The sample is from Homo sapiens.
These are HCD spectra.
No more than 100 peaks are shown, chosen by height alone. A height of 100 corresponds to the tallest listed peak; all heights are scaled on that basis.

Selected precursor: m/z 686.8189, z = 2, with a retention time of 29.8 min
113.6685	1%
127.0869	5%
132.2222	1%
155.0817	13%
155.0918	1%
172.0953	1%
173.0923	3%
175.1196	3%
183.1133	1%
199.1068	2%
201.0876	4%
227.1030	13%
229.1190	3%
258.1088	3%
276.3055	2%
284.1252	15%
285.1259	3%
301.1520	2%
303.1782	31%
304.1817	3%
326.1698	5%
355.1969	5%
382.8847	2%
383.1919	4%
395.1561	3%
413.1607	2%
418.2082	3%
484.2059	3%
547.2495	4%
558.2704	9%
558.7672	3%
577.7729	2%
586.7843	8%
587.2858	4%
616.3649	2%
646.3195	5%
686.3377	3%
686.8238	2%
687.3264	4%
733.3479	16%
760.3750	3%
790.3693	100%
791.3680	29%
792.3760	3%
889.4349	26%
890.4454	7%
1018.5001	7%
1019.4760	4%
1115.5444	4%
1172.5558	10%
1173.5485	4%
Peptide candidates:
1) AEGPEVGSVEDQR	very strong, 99%
Modified residues: none
Elemental formula: C55H89N17O24
Calculated monoisotopic mass: 1371.6266 Da
Precursor error: -2.5 ppm
Intensity explained: 90%
Protein: Perilipin-5 (PLIN5, Q00G26)
Position in protein: 180-192
Neutral mass: 1371.623 Da
Stretches of unproven order: A1-E2
Peaks accounted for:
790.3693: y7
303.1782: y2
791.3680: y7 13C
889.4349: y8
733.3479: y6
284.1252: int(EGP)
227.1030: int(PE)
155.0817: int(GP)
1172.5558: y11
558.2704: y10^2
586.7843: y11^2
890.4454: y8 13C
1018.5001: y9
646.3195: y5
326.1698: int(PEV)
127.0869: int(GP-CO)
383.1919: int(GPEV)
687.3264: precursor^2 13C
547.2495: y4
587.2858: y11^2 13C
1115.5444: y10
201.0876: b2
792.3760: y7 13C2
229.1190: int(EV)
418.2082: y3
558.7672: y10^2 13C
484.2059: b5
285.1259: int(EGP) 13C
173.0923: a2
258.1088: b3
175.1196: y1
304.1817: y2 13C
686.8238: precursor^2
577.7729: y11-H2O^2
199.1068: int(PE-CO)